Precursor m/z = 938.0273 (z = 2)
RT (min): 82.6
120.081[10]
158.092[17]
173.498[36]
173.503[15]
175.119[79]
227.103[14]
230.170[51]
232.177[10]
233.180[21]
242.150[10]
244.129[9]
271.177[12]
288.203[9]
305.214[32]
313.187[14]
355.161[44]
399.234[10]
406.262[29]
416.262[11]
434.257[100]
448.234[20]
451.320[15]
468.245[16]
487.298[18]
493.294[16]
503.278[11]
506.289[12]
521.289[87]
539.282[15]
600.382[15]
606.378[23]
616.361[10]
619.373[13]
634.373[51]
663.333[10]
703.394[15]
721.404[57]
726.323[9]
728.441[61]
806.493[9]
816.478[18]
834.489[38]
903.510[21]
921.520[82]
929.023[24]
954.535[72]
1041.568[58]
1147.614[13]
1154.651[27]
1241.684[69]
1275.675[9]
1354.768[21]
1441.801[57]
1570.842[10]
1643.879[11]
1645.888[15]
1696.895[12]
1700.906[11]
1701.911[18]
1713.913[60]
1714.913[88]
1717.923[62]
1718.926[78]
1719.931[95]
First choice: (+304.21)-ESISLSPEQLAQLR (0.99)
Chemical formula: C75[13C]7H140N20[15N]2O27; Theoretical neutral mass: 1874.0434 Da; Mass error: -1.8 ppm; Share of listed intensity explained: 65%; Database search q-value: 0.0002; Source protein: Carbonic anhydrase 1 (Ca1, B0BNN3); Residues: 215-228; Taxon: Rattus norvegicus; Precursor neutral mass: 1874.040 Da; Residues the ladder does not order: P7-E8
Annotation:
mz,ion
158.092,y1-NH3
175.119,y1
227.103,internal PE
242.150,internal QL
271.177,y2-NH3
288.203,y2
305.214,tag ion
313.187,internal QLA
355.161,internal PEQ
399.234,y3-NH3
406.262,a1
416.262,y3
434.257,b1
468.245,internal PEQL
487.298,y4
493.294,a2
503.278,b2-H2O
521.289,b2
539.282,internal PEQLA
600.382,y5
606.378,a3
616.361,b3-H2O
634.373,b3
703.394,b4-H2O
721.404,b4
728.441,y6
806.493,a5
816.478,b5-H2O
834.489,b5
903.510,b6-H2O
921.520,b6
929.023,prec-H2O++
954.535,y8
1041.568,y9
1147.614,b8
1154.651,y10
1241.684,y11
1275.675,b9
1354.768,y12
1441.801,y13

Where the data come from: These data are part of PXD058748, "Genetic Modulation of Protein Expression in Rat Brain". Species sampled: Rattus norvegicus. Recorded for this sample: material: whole brain. Proteolytic enzyme: trypsin. Spectra were recorded on Orbitrap Fusion using HCD fragmentation.